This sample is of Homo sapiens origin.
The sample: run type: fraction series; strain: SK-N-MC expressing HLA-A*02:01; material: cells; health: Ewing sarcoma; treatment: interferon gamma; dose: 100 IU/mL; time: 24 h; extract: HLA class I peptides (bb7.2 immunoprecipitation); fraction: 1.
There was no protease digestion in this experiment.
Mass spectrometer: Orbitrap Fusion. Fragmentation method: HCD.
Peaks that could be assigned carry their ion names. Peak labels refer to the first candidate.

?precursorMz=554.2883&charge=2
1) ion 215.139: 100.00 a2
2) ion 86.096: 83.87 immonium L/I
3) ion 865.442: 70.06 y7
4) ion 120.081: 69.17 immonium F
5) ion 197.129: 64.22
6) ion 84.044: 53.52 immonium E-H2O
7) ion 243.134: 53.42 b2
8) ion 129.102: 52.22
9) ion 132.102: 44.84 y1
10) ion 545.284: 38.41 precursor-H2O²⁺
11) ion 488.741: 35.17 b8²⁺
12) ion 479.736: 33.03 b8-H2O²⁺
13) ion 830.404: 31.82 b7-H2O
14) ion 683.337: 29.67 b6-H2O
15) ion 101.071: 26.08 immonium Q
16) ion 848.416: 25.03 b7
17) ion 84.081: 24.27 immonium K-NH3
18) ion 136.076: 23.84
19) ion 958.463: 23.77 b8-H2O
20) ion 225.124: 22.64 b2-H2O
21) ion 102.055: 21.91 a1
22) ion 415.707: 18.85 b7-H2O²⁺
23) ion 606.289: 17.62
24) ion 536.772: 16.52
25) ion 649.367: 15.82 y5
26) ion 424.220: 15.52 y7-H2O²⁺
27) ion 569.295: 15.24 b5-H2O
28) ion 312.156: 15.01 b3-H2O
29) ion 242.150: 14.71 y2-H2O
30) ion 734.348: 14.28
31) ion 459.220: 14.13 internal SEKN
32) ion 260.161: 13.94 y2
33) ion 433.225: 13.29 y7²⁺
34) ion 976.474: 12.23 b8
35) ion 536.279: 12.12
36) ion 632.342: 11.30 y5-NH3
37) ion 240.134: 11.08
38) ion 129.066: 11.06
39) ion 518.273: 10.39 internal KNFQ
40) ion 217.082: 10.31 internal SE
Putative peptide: ELSEKNFQL (confidence 95%)
Formula: C49H78N12O17 | Mass error: +1.1 ppm | Backbone bonds with an ion: 4 of 8 | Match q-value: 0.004 | Protein's organism: Homo sapiens | Residues the ladder does not order: E1-L2, S3-E4, K5-F7